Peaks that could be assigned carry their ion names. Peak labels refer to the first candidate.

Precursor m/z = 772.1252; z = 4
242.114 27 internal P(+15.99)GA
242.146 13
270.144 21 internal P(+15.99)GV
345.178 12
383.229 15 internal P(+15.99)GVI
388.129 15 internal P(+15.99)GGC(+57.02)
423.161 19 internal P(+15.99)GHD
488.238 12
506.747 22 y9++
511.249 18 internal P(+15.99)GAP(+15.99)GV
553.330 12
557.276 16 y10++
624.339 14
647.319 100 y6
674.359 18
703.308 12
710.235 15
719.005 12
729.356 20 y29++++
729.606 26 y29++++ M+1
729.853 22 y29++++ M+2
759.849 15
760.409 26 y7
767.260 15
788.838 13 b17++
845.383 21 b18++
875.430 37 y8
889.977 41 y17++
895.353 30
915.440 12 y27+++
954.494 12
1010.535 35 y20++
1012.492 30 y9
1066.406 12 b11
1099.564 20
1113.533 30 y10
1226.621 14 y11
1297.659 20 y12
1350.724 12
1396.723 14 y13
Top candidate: GNP(+15.99)GHDGDDGKP(+15.99)GAP(+15.99)GVIVAITHDIP(+15.99)GGC(+57.02)IK
Assignment confidence: 35%
Could also be: none

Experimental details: Species listed for the study: Caenorhabditis elegans and Homo sapiens. Protease for the digest: trypsin. Instrument: Q Exactive HF (fragmentation by HCD).